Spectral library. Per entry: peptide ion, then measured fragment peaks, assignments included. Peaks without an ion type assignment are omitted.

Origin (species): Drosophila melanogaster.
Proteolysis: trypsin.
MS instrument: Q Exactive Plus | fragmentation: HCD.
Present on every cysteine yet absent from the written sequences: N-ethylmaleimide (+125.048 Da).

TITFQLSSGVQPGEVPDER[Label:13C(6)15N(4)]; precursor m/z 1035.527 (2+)
185.127 / 17 (y1)
201.124 / 13 (int. LS)
215.139 / 9 (b2)
276.134 / 11 (int. FQ)
298.176 / 9 (b3-H2O)
314.170 / 36 (y2)
377.182 / 10 (int. TFQ)
526.250 / 64 (y4)
573.303 / 10 (b5-H2O)
625.317 / 20 (y5)
686.386 / 14 (b6-H2O)
908.434 / 100 (y8)
1018.493 / 9 (y9-H2O)
1019.471 / 12 (y9-NH3)
1027.008 / 10 (p-NH3++)
1162.614 / 9 (b11)
1192.584 / 30 (y11)
1366.643 / 38 (y13)
1479.730 / 24 (y14)
Confidence: 99%

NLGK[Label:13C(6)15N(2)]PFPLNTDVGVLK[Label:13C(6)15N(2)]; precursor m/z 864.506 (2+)
137.118 / 27 (y1-H2O)
155.129 / 7 (y1)
194.140 / 47 (int. GK[Label:13C(6)15N(2)])
200.142 / 21 (a2)
228.137 / 28 (b2)
268.211 / 10 (y2)
285.156 / 14 (b3)
421.265 / 8 (b4)
424.301 / 6 (y4)
523.370 / 12 (y5)
654.377 / 6 (y12++)
665.387 / 8 (b6)
722.432 / 8 (y13++)
750.942 / 12 (y14++)
855.995 / 11 (p-NH3++)
1063.625 / 21 (y10)
1205.645 / 6 (b11)
1307.747 / 100 (y12)
Confidence: 99%

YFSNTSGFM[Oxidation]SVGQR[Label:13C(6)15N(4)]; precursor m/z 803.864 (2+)
120.081 / 29 (Imm-F)
136.076 / 56 (Imm-Y)
185.127 / 20 (y1)
202.083 / 9 (int. SN)
283.144 / 100 (a2)
303.130 / 9 (int. SNT)
311.139 / 44 (b2)
370.208 / 44 (y3)
398.172 / 12 (b3)
556.309 / 22 (y5)
639.793 / 11 (y12-H2O++)
703.342 / 15 (y6)
795.347 / 12 (p-NH3++)
843.433 / 12 (y8-CH4SO)
850.412 / 15 (y7)
907.434 / 43 (y8)
930.468 / 18 (y9-CH4SO)
994.465 / 56 (y9)
1095.513 / 27 (y10)
1209.557 / 17 (y11)
1232.590 / 20 (y12-CH4SO)
1279.563 / 11 (y12-NH3)
1296.589 / 53 (y12)
Confidence: 99%

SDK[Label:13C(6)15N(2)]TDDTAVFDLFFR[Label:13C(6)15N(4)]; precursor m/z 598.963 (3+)
173.092 / 5 (int. TA)
185.128 / 15 (y1)
201.124 / 7 (int. DL-CO)
229.119 / 5 (int. DL)
235.108 / 6 (int. FD-CO)
263.103 / 15 (int. FD)
332.196 / 12 (y2)
362.172 / 5 (int. VFD)
376.187 / 4 (int. FDL)
377.162 / 6 (b7-H2O++)
412.680 / 7 (b8-H2O++)
427.725 / 5 (y6++)
479.265 / 37 (y3)
555.252 / 5 (b5)
592.349 / 55 (y4)
670.277 / 11 (b6)
707.376 / 71 (y5)
753.314 / 15 (b7-H2O)
771.325 / 14 (b7)
824.352 / 21 (b8-H2O)
836.431 / 4 (y6-H2O)
842.362 / 56 (b8)
854.444 / 100 (y6)
923.419 / 7 (b9-H2O)
941.432 / 20 (b9)
953.512 / 20 (y7)
1203.530 / 6 (b11)
Confidence: 99%